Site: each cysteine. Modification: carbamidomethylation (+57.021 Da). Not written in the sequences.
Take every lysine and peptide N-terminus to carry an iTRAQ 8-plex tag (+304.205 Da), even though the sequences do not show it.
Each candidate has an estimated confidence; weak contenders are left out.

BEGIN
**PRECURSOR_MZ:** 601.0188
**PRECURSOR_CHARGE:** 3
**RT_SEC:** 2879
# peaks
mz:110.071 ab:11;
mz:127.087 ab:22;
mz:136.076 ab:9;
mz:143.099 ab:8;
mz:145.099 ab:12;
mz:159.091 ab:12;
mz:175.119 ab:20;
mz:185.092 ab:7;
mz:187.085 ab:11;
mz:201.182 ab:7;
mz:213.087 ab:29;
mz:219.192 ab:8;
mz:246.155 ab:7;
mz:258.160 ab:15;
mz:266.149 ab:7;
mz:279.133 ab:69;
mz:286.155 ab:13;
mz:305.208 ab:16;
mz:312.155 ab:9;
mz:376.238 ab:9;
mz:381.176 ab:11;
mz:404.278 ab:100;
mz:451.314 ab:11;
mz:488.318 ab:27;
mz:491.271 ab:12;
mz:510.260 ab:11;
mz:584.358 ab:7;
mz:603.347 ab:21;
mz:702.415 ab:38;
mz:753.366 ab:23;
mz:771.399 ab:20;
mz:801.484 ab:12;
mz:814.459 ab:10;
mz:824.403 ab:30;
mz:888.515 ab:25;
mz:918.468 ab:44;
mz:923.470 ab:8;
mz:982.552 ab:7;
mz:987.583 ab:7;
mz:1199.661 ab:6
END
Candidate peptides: {"VPTPDVSVVDLTVR": "99%"}
Chemical formula: C73[13C]7H137N20[15N]O25
Calculated mass: 1800.0300 Da
Precursor mass error: +2.6 ppm
Matched intensity: 39%
Bonds covered: 9 of 13
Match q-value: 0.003
Observed mass: 1800.035 Da
Marked peaks:
m/z 175.12: y1
m/z 488.32: y4
m/z 603.35: y5
m/z 702.42: y6
m/z 801.48: y7
m/z 888.52: y8
m/z 987.58: y9
m/z 1199.66: y11
m/z 404.28: b1
m/z 814.46: b5
m/z 982.55: b7-H2O
m/z 312.16: internal PDV

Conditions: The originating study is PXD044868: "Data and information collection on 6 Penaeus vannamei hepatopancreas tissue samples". Species of origin: Penaeus vannamei. Sample details: material: hepatopancreas; treatment: white spot syndrome virus infection; time: 12 h post infection. Digest: trypsin. These spectra were measured on Q Exactive HF.